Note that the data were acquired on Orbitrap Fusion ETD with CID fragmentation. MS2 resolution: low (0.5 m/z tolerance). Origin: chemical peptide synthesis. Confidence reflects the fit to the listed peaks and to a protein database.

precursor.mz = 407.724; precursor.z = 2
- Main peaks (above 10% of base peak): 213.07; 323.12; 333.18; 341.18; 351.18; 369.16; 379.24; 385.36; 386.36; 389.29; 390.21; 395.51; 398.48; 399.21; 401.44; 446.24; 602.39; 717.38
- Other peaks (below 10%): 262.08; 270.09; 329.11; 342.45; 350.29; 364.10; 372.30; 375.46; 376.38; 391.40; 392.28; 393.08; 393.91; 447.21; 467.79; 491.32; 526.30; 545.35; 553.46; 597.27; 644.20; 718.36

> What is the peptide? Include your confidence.
PDGVLASR 0.99

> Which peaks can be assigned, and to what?
262.08: y2, 333.18: y3, 446.24: y4, 545.35: y5, 602.39: y6, 717.38: y7, 213.07: b2, 270.09: b3, 369.16: b4, 351.18: b4-H2O, 341.18: a4, 398.48: prec-H2O++, 447.21: y4 isotope, 718.36: y7 isotope

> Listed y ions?
y2, y3, y4, y5, y6 and y7.

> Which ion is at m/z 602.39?
The identity of the m/z 602.39 peak is y6: the last 6 residues (GVLASR), charge 1+.

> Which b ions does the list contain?
b2, b3 and b4.